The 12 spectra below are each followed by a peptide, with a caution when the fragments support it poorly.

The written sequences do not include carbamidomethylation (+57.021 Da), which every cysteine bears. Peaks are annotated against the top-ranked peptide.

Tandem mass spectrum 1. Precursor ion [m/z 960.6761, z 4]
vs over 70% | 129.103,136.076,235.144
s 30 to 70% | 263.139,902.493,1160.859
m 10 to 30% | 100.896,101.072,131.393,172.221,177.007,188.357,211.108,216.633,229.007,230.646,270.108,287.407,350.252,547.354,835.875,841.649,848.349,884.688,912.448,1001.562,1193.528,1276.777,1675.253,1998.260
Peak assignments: nothing assigned
Best match: none found

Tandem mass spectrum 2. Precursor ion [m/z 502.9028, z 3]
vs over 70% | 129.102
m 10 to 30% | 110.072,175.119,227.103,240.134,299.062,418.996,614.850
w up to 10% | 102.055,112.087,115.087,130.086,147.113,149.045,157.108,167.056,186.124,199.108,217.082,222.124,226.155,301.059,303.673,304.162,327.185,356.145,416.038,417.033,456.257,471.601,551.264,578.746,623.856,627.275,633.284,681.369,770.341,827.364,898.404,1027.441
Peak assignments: nothing assigned
Best match: unidentified

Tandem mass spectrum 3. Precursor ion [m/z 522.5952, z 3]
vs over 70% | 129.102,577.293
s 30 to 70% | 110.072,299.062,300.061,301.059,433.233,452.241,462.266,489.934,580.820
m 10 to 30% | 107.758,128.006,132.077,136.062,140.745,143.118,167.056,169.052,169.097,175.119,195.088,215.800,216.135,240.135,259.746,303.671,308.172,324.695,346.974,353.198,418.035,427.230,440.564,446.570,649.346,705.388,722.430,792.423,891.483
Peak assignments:
  175.119 y1
  462.266 y4
  577.293 y5
  705.388 y6
  353.198 y6(2+)
  792.423 y7
  891.483 y8
  308.172 b3
  580.820 y11-H3PO4(2+)
  649.346 y12-H3PO4(2+)
  143.118 a2
  489.934 precursor-H3PO4(3+)
  110.072 imm(H)
Best match: LGHS[Phospho]LSVSKDSISR (about even); else LGHSLS[Phospho]VSKDSISR (about even)
From protein: Junctional cadherin 5-associated protein (JCAD, Q9P266)

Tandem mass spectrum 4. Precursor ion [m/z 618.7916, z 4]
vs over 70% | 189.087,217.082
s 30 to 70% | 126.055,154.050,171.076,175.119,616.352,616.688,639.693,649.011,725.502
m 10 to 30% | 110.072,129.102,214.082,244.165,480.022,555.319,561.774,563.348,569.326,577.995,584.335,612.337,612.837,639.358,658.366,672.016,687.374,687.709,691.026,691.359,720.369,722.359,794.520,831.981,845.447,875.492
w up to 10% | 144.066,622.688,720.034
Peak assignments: nothing assigned
Best match: none found

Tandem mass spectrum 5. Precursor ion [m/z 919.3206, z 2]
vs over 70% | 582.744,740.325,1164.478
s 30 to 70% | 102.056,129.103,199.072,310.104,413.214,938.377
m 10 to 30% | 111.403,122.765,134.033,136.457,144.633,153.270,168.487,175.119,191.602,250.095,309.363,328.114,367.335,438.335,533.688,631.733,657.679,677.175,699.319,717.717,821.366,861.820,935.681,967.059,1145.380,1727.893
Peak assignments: nothing assigned
Best match: not identified

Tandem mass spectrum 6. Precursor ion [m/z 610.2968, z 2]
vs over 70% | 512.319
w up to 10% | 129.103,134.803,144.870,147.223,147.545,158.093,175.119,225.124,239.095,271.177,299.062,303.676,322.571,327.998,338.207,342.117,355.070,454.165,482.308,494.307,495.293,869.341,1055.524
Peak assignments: nothing assigned
Best match: none found

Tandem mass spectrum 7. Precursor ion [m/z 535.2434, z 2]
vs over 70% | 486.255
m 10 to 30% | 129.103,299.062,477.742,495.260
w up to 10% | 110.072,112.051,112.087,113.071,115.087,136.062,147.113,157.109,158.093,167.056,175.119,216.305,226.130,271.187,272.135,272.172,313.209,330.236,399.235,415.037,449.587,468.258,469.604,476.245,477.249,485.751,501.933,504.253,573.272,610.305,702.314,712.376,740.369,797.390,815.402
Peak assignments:
  175.119 y1
  504.253 y6
  399.235 b3
  157.109 y1-H2O
  158.093 y1-NH3
  272.135 y3-NH3
  573.272 y7-H3PO4
  702.314 y8-H3PO4
  815.402 y9-H3PO4
  468.258 b4-H3PO4
  740.369 b8-H3PO4
  797.390 b9-H3PO4
  486.255 precursor-H3PO4(2+)
  112.087 imm(R-NH3)
Best match: RLES[Phospho]SGAGGR (highly likely)
Formula: C38H69N16O18P
Calculated mass: 1068.4713 Da
From protein: Myeloid leukemia factor 2 (MLF2, Q15773)

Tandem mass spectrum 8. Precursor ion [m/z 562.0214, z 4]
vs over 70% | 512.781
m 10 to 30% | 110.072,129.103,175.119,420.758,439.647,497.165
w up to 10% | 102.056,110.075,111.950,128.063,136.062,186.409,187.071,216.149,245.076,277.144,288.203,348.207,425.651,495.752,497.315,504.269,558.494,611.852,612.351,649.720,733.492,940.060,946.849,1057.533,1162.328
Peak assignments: nothing assigned
Best match: none found

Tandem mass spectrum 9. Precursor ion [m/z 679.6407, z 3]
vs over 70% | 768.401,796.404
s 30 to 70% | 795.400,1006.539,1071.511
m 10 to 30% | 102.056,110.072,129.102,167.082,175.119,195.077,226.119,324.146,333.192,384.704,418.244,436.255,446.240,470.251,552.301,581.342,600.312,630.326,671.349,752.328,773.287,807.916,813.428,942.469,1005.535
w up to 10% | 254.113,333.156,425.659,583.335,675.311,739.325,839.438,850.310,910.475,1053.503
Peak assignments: nothing assigned
Best match: none found

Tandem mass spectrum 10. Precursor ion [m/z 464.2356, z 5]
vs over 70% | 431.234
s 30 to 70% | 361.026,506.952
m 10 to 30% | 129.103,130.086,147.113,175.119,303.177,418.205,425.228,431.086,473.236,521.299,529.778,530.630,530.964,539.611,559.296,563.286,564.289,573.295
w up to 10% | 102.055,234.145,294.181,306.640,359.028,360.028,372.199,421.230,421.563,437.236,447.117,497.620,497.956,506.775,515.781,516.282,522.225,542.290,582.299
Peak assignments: nothing assigned
Best match: unidentified

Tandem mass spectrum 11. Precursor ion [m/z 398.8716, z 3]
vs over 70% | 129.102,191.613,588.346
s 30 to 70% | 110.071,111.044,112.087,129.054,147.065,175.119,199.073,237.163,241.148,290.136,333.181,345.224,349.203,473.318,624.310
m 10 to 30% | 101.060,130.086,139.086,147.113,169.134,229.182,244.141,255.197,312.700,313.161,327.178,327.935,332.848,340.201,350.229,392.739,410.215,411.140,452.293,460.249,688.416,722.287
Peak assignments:
  147.113 y1
  473.318 y4
  237.163 y4(2+)
  588.346 y5
  392.739 y7(2+)
  244.141 b2
  411.140 b3
  722.287 b6
  129.102 y1-H2O
  130.086 y1-NH3
  313.161 b3-H3PO4
  410.215 b4-H3PO4
  624.310 b6-H3PO4
  112.087 imm(R-NH3)
Best match: SRS[Phospho]PVDLRGK (highly likely); else S[Phospho]RSPVDLRGK (less likely)
Formula: C46H84N17O18P
Calculated mass: 1193.5918 Da
From protein: Serine/threonine-protein kinase PRP4 homolog (PRP4K, Q13523)

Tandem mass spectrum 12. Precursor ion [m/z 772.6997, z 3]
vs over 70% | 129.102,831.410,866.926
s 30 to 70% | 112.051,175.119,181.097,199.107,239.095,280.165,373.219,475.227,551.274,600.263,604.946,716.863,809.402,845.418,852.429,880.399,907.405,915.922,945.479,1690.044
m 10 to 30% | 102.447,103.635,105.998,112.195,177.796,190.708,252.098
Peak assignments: nothing assigned
Best match: unassigned

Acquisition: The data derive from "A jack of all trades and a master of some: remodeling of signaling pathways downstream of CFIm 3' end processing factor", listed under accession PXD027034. Origin (species): Homo sapiens. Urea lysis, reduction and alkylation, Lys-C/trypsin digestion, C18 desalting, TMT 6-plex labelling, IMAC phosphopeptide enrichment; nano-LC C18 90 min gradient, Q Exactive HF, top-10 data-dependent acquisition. The instrument was Q Exactive HF.